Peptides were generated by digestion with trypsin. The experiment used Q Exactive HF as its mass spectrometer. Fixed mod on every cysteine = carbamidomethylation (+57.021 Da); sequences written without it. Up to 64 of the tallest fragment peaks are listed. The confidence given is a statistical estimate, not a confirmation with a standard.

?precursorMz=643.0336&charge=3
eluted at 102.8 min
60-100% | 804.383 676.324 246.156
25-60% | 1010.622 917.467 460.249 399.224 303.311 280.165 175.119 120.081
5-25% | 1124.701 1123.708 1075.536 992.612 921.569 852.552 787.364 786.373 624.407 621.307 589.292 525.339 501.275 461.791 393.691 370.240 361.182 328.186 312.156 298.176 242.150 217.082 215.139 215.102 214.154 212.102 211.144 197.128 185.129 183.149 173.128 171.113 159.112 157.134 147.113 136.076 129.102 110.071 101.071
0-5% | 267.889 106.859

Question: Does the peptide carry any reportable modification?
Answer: No reportable modification.

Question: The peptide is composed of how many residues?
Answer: Length: 18 residues.

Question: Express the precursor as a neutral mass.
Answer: 1926.079 Da, obtained as 3 × (m/z − 1.00728).

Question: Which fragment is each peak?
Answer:
y1 +R: 175.119
y2 +A: 246.156
y3 +D: 361.182
y4 +V: 460.249
y5 +E: 589.292
y6 +S: 676.324
y7 +Q: 804.383
y8 +I: 917.467
y10 +SA: 1075.536
b7++: 370.240
b8 +L: 852.552
b10 +SA: 1010.622
b11 +I: 1123.708
y7-H2O: 786.373
y7-NH3: 787.364
y7-H2O++: 393.691
b5-H2O: 525.339
b6-H2O: 624.407
b9-H2O: 921.569
b10-H2O: 992.612
int. AI-CO: 157.134
int. PL-CO: 183.149
int. AI: 185.129
int. VP: 197.128
int. PL: 211.144
int. IQ-CO: 214.154
int. VD: 215.102
int. IT: 215.139
int. SE: 217.082
int. IQ: 242.150
int. PLS-H2O: 280.165
int. PLS: 298.176
imm Q: 101.071
b11 isotope: 1124.701

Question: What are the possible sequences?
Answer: KITLSVPLSAIQSEVDAR [0.99]

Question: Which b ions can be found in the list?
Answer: b7, b8, b10 and b11.